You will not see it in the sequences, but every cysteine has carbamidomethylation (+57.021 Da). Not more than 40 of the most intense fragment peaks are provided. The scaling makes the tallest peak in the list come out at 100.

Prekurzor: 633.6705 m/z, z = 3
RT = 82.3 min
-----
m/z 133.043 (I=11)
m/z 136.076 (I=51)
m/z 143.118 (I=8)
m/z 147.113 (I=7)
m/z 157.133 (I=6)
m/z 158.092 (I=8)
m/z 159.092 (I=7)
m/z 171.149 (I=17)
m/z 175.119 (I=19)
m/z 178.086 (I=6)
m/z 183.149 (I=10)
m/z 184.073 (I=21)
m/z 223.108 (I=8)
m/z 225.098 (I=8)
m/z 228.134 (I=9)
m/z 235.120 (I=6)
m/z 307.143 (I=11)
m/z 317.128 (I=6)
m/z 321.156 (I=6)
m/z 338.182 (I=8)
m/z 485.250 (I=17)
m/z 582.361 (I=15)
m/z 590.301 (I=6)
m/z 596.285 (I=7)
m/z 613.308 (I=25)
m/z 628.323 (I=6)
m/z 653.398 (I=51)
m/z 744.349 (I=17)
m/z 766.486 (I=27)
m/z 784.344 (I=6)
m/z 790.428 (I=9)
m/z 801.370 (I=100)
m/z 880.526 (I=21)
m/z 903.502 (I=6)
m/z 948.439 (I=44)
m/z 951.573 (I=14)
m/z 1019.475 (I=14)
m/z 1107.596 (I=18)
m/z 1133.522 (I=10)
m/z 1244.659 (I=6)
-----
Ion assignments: 136.076: imm. Y; 158.092: y1-NH3; 175.119: y1; 228.134: IN internal; 317.128: GMQ internal; 321.156: y2-NH3; 338.182: y2; 485.250: y3; 582.361: b6; 596.285: y4-NH3; 613.308: y4; 653.398: b7; 744.349: y5; 766.486: b8; 784.344: y6-NH3; 801.370: y6; 880.526: b9; 948.439: y7; 1019.475: y8; 1133.522: y9
Top candidate: KGPISVAINAFGMQFYR [0.99]
Chemical formula: C88H135N23O22S | Calculated monoisotopic mass: 1897.9873 Da | Mass error: +1.3 ppm | Cleavages seen: 11 of 16 | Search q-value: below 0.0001 | Stretches of unproven order: K1-V6
Probable co-eluting peptide: VVEDLPHGFLSLAALCR, charge 3, m/z 633.01; its peaks: 790.428: y7; 903.502: y8; 1107.596: y10; 1244.659: y11

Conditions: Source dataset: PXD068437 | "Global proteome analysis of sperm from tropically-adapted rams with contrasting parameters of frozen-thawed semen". Sample from Ovis aries. Sample conditions: strain: hair sheep. The proteins were cleaved with trypsin. These spectra were measured on Q Exactive Plus.